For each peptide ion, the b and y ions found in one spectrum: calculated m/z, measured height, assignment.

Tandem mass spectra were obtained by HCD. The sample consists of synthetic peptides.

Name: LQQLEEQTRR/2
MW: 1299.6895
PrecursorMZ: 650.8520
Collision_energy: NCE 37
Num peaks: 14
175.119 86 y1
242.150 100 b2
331.220 3 y2
345.188 19 y5²⁺
370.208 50 b3
466.251 14 y7²⁺
530.281 29 y8²⁺
560.326 15 y4
594.310 47 y9²⁺
689.369 22 y5
818.411 17 y6
931.496 13 y7
1059.554 22 y8
1126.585 16 b9

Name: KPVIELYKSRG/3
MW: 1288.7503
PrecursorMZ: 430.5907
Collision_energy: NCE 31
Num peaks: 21
224.137 2 y4²⁺
226.155 3 b2
232.140 2 y2
305.669 7 y5²⁺
319.172 19 y3
325.223 2 b3
362.211 10 y6²⁺
426.732 7 y7²⁺
438.307 3 b4
447.267 33 y4
483.274 30 y8²⁺
532.809 21 y9²⁺
567.350 9 b5
581.335 100 y10²⁺
610.331 34 y5
680.434 6 b6
723.415 19 y6
843.497 1 b7
852.457 28 y7
965.541 31 y8
1064.610 6 y9

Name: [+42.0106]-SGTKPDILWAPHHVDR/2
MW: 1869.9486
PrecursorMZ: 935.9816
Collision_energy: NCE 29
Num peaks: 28
175.119 39 y1
288.119 28 b3
290.146 8 y2
389.214 14 y3
416.214 7 b4
509.254 2 y8²⁺
513.267 6 b5
526.273 22 y4
622.338 4 y10²⁺
628.294 24 b6
663.332 7 y5
728.378 12 y12²⁺
741.378 10 b7
760.385 98 y6
792.426 14 y13²⁺
831.422 57 y7
842.950 2 y14²⁺
854.462 7 b8
871.460 6 y15²⁺
1017.501 66 y8
1040.541 4 b9
1111.578 5 b10
1130.585 40 y9
1243.669 22 y10
1358.696 6 y11
1455.749 100 y12
1482.749 4 b13
1696.844 3 b15

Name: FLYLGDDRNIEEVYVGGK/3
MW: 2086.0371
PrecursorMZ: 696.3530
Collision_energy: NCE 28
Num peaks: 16
204.134 2 y2
261.160 28 b2
360.224 4 y4
424.223 10 b3
523.287 4 y5
622.356 2 y6
632.338 3 y11²⁺
689.852 14 y12²⁺
747.365 3 y13²⁺
751.398 3 y7
775.876 52 y14²⁺
832.418 40 y15²⁺
880.441 3 y8
913.950 100 y16²⁺
970.492 10 y17²⁺
970.973 4 b17²⁺

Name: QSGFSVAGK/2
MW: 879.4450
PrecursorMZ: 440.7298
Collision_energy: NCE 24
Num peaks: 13
147.113 7 y1
204.134 35 y2
216.098 9 b2
275.171 59 y3
304.674 6 y6²⁺
333.184 3 y7²⁺
374.240 23 y4
376.701 3 y8²⁺
461.272 100 y5
608.340 12 y6
665.362 46 y7
734.347 4 b8
752.394 20 y8